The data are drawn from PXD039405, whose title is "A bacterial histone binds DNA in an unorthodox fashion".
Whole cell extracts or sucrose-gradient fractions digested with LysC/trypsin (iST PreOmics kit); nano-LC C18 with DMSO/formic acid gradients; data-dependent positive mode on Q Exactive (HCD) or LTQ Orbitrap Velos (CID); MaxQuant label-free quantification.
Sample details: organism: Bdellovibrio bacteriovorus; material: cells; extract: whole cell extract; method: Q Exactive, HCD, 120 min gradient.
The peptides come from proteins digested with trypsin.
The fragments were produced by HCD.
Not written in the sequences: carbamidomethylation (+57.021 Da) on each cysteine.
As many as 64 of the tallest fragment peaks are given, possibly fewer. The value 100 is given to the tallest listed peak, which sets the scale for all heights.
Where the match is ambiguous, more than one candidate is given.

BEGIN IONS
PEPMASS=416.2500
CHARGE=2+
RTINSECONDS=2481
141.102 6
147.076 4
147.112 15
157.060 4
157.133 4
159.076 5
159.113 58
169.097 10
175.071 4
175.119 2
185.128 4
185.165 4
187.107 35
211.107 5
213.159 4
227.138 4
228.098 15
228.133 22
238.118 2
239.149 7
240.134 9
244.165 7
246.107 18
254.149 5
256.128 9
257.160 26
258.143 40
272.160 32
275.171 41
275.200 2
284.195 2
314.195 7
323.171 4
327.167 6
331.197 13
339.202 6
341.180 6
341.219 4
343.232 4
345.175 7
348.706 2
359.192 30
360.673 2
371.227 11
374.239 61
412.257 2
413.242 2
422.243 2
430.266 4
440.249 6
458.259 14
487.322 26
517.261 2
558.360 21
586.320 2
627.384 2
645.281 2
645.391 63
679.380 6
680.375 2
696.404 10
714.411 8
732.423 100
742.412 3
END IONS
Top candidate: VSSAIVQK
ID confidence: secure
Molecular formula: C36H66N10O12
Mass error: -0.9 ppm
Intensity explained: 88%
Protein match: A rare lipoprotein A (rlpA, Q6MI39)
Fragment ions:
147.11 y1
275.17 y2
374.24 y3
487.32 y4
244.17 y4 2+
558.36 y5
645.39 y6
732.42 y7
187.11 b2
345.18 b4
458.26 b5
257.16 y2-H2O
258.14 y2-NH3
627.38 y6-H2O
314.20 y6-H2O 2+
714.41 y7-H2O
169.10 b2-H2O
256.13 b3-H2O
327.17 b4-H2O
440.25 b5-H2O
159.11 a2
430.27 a5
147.08 internal SS-CO
157.06 internal SS-H2O
157.13 internal AI-CO
159.08 internal SA
175.07 internal SS
185.13 internal AI
185.17 internal IV-CO
213.16 internal IV
228.10 internal SSA-H2O
228.13 internal VQ
246.11 internal SSA
254.15 internal SAI-H2O
272.16 internal SAI
284.20 internal AIV
341.22 internal IVQ
359.19 internal SSAI
371.23 internal SAIV
412.26 internal AIVQ